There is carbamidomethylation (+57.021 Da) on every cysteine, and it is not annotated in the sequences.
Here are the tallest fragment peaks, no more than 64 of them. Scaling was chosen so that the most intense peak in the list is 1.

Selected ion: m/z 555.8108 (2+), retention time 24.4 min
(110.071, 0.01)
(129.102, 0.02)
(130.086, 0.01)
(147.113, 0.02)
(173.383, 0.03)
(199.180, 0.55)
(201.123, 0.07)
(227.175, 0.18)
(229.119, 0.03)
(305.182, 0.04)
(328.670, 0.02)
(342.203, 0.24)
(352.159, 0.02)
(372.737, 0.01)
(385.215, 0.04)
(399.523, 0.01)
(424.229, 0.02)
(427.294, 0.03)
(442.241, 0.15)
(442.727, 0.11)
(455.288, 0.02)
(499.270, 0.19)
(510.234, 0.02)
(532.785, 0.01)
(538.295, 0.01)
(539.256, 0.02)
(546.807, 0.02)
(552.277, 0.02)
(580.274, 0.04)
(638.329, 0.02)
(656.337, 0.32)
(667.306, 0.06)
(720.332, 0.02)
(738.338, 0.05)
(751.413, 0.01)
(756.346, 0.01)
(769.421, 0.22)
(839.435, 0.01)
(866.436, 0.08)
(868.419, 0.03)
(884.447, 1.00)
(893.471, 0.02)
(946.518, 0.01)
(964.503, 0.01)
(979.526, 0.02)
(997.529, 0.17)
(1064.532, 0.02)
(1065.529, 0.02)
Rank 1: LLDIVDHSAK
Estimated probability: 99%
Calculated monoisotopic mass: 1109.6081 Da; Error: -0.9 ppm; Explained intensity: 90%; Bonds covered: 8 of 9; Taxon: Ferrimicrobium acidiphilum
Identified fragments: 147.113 -> y1; 305.182 -> y3; 442.241 -> y4; 656.337 -> y6; 328.670 -> y6 2+; 769.421 -> y7; 385.215 -> y7 2+; 884.447 -> y8; 442.727 -> y8 2+; 997.529 -> y9; 499.270 -> y9 2+; 227.175 -> b2; 342.203 -> b3; 455.288 -> b4; 893.471 -> b8; 964.503 -> b9; 129.102 -> y1-H2O; 130.086 -> y1-NH3; 201.123 -> y2-NH3; 424.229 -> y4-H2O; 539.256 -> y5-H2O; 638.329 -> y6-H2O; 751.413 -> y7-H2O; 866.436 -> y8-H2O; 979.526 -> y9-H2O; 199.180 -> a2; 427.294 -> a4; 546.807 -> prec-H2O 2+; 229.119 -> int. LD; 352.159 -> int. VDH; 110.071 -> imm(H)

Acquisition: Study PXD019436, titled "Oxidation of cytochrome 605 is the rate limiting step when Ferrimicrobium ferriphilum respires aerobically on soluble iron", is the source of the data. Species of origin: Ferrimicrobium acidiphilum DSM 19497. The study asks which respiratory proteins let the acidophilic actinobacterium Ferrimicrobium acidiphilum oxidise extracellular ferrous iron, combining in situ absorbance kinetics on intact cells with genomic and proteomic analysis. For the proteome, a single cell pellet was digested and fractionated offline into 12 fractions, each analysed by LC-MS/MS. Conditions of this sample: strain: DSM 19497; material: cells. Proteins were subjected to digestion with trypsin. MS instrument: Orbitrap Fusion | fragmentation: HCD.